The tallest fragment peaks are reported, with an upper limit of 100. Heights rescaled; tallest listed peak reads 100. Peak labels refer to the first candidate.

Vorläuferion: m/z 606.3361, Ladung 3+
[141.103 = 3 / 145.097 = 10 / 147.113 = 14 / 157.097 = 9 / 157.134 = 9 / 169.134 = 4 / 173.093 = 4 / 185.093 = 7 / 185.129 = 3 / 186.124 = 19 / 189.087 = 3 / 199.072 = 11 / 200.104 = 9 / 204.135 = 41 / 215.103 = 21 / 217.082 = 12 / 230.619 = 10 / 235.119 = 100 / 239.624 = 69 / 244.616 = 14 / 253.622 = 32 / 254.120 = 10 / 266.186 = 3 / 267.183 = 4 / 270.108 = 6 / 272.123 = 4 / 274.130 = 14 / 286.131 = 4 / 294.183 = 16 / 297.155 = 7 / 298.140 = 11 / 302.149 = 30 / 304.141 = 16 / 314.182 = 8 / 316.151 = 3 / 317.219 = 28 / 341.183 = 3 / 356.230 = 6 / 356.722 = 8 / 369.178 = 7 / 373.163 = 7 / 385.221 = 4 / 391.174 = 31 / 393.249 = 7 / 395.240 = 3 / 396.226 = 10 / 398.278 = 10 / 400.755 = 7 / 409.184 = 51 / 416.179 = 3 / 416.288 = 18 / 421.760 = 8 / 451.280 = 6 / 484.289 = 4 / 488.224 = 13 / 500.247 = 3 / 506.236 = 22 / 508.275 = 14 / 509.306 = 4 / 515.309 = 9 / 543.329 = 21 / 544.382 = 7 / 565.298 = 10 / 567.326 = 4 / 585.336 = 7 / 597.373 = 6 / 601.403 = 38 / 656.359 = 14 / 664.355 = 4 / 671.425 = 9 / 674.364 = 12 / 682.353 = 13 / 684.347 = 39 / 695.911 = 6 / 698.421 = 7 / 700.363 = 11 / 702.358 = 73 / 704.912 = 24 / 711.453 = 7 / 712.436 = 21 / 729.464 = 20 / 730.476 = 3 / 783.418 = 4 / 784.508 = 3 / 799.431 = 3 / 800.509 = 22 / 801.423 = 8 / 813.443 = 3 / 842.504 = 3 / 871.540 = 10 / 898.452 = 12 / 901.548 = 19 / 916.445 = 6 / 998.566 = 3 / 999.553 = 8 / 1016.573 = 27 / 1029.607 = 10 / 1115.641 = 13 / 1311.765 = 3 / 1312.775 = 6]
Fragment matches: 147.11 (y1 +K), 204.14 (y2 +G), 317.22 (y3 +L), 416.29 (y4 +V), 544.38 (y5 +K), 601.40 (y6 +G), 729.46 (y7 +Q), 400.76 (y8(2+) +A), 901.55 (y9 +T), 451.28 (y9(2+)), 1016.57 (y10 +D), 1115.64 (y11 +V), 1311.77 (y13 +PV), 704.91 (y14(2+) +P), 235.12 (b2 +HP), 409.18 (b4 +SS), 506.24 (b5 +P), 253.62 (b5(2+)), 302.15 (b6(2+) +P), 702.36 (b7 +V), 801.42 (b8 +V), 916.45 (b9 +D), 186.12 (y2-H2O), 398.28 (y4-H2O), 712.44 (y7-NH3), 356.72 (y7-NH3(2+)), 998.57 (y10-H2O), 999.55 (y10-NH3), 695.91 (y14-H2O(2+)), 304.14 (b3-H2O), 391.17 (b4-H2O), 488.22 (b5-H2O), 244.62 (b5-H2O(2+)), 684.35 (b7-H2O), 783.42 (b8-H2O), 500.25 (b10-H2O(2+)), 674.36 (a7), 145.10 (TA-CO internal), 157.10 (PS-CO internal), 173.09 (TA internal), 185.09 (PS internal), 189.09 (DT-CO internal), 199.07 (DT-H2O internal), 200.10 (AQ internal), 215.10 (VD internal), 217.08 (DT internal), 272.12 (PSS internal), 294.18 (PPV internal), 298.14 (VDT-H2O internal), 314.18 (QGK internal), 316.15 (VDT internal), 369.18 (PSSP internal), 385.22 (AQGK internal), 393.25 (PPVV internal), 416.18 (DTAQ internal), 508.28 (PPVVD internal), 565.30 (PSSPPV internal)
Proposed sequence: HPSSPPVVDTAQGKVLGK
Confidence: high
Mods: none
Chemical formula: C80H133N23O25
Calculated mass: 1815.9843 Da
Precursor mass error: +1.2 ppm
Neutral mass: 1815.986 Da
Residues whose order the peaks leave open: H1-P2

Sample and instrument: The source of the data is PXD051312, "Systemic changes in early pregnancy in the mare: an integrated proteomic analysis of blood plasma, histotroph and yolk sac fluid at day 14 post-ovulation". Sample organism: Equus caballus. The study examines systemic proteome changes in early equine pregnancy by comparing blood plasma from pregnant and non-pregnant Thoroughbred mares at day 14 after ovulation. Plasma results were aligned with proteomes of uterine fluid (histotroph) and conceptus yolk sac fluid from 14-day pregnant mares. The protease used was trypsin. MS/MS fragmentation: HCD.